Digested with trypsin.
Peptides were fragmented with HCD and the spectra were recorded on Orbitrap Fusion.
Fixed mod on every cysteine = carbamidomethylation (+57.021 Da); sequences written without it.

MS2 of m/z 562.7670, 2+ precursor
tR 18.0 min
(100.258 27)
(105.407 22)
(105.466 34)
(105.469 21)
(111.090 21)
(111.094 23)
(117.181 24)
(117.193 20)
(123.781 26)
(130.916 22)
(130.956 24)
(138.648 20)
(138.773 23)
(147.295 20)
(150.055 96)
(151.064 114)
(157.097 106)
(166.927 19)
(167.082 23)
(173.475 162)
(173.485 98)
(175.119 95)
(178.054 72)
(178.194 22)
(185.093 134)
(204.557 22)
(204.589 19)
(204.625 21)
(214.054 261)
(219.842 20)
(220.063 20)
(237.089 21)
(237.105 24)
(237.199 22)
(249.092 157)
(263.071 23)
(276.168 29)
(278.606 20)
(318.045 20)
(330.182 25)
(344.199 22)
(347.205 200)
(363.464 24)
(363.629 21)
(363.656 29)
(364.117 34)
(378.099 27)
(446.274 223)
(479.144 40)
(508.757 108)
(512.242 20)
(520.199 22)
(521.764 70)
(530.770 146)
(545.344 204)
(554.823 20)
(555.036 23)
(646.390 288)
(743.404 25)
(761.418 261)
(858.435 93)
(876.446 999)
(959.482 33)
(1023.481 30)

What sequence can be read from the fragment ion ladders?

For the precursor at m/z 562.7670 in charge state 2+, the neutral mass is 1123.519 Da.

y series, reading in from the C-terminus, initial value water plus a proton (19.018):
y1 175.119: +156.101 = R
y2 276.168: +101.049 = T
y3 347.205: +71.037 = A
y4 446.274: +99.069 = V
y5 545.344: +99.070 = V
y6 646.390: +101.046 = T
y7 761.418: +115.028 = D
y8 876.446: +115.028 = D
y9 1023.481: +147.035 = M(+15.99)
MH+ minus the last y ion: 101.05 = T

Beginning at a proton (1.007), read the b ions from the N-terminus:
b2 249.092: +248.085 = maybe M(+15.99) + T; order not shown
b3 364.117: +115.025 = D
b4 479.144: +115.027 = D

Match = TM(+15.99)DDTVVATR, mass (calc.) = 1123.518 Da.

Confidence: 99%
Fragment assignments:
* 175.119 = y1
* 185.093 = b2-CH4SO
* 249.092 = b2
* 263.071 = M(+15.99)D internal
* 276.168 = y2
* 330.182 = y3-NH3
* 347.205 = y3
* 364.117 = b3
* 378.099 = M(+15.99)DD internal
* 446.274 = y4
* 479.144 = b4
* 512.242 = y9^2+
* 530.770 = precursor-CH4SO^2+
* 545.344 = y5
* 646.390 = y6
* 743.404 = y7-H2O
* 761.418 = y7
* 858.435 = y8-H2O
* 876.446 = y8
* 959.482 = y9-CH4SO
* 1023.481 = y9